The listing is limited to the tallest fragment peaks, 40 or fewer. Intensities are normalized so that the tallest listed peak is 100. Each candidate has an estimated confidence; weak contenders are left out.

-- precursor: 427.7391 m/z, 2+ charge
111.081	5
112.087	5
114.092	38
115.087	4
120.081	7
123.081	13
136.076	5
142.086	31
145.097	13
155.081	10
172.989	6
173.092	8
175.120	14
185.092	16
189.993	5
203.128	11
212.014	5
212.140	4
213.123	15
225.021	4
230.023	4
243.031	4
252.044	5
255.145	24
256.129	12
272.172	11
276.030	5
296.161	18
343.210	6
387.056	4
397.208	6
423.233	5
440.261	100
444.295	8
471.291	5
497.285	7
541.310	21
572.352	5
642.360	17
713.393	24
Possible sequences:
* (+42.01)-VATTPAPR (confidence 0.99)
Mods: acetylation on the N-terminus
Elemental formula: C37H63N11O12
Calculated mass: 853.4658 Da
Precursor error: -2.5 ppm
Bonds covered: 7 of 7
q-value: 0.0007
Order not fixed by the main ion series: none
Peak annotations: 112.09 is Imm-R-NH3 | 114.09 is a1 | 142.09 is b1 | 145.10 is int AT-CO | 155.08 is int AT-H2O | 173.09 is int AT | 175.12 is y1 | 213.12 is b2 | 255.15 is y2-NH3 | 272.17 is y2 | 296.16 is b3-H2O | 343.21 is y3 | 397.21 is b4-H2O | 423.23 is y4-NH3 | 440.26 is y4 | 541.31 is y5 | 642.36 is y6 | 713.39 is y7

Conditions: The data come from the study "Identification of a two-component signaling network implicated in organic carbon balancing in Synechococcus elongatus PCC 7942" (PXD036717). Species: Synechococcus elongatus PCC 7942 = FACHB-805. Digestion protease: trypsin. Which instrument? Q Exactive. Note that fragments of known charge are reported as if singly charged.